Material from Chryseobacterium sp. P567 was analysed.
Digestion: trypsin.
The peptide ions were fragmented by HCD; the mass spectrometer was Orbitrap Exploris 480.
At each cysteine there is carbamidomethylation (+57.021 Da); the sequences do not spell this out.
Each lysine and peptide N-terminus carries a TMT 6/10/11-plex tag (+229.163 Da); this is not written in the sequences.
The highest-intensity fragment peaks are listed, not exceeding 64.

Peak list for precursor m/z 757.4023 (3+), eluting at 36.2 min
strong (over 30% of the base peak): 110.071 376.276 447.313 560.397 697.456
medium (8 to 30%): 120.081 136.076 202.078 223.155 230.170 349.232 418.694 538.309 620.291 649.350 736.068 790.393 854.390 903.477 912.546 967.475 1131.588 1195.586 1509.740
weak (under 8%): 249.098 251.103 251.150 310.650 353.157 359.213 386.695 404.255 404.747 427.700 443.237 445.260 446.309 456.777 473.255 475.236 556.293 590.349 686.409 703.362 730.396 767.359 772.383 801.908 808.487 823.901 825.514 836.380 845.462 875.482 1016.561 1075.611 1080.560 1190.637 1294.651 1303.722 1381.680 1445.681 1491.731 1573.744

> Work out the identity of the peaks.
imm. H at 110.071 | imm. F at 120.081 | imm. Y at 136.076 | y2-H2O++ at 223.155 | intact tag at 230.170 | b1+ at 359.213 | y1+ at 376.276 | a2+ at 445.260 | y6++ at 456.777 | b2+ at 473.255 | y7++ at 538.309 | b3-CH4SO+ at 556.293 | b3+ at 620.291 | b4-CH4SO+ at 703.362 | parent-CH4SO+++ at 736.068 | b4+ at 767.359 | b5-CH4SO+ at 790.393 | b5-H2O+ at 836.380 | b5+ at 854.390 | b6-CH4SO+ at 903.477 | y6+ at 912.546 | b6+ at 967.475 | b7-CH4SO+ at 1016.561 | y7+ at 1075.611 | b7+ at 1080.560 | b8-CH4SO+ at 1131.588 | y8+ at 1190.637 | b8+ at 1195.586 | b9-CH4SO+ at 1294.651 | y9+ at 1303.722

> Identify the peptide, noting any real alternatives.
ENM(ox)FSILDYAQHISK
Confidence in the match: 0.99
Could also be: none close

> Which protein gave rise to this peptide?
Phosphoserine aminotransferase (serC, A0A1N7KM24, Chryseobacterium gambrini), residues 216 to 230.

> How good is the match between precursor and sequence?
Compared with the calculated m/z (757.4012), the error amounts to +1.4 ppm.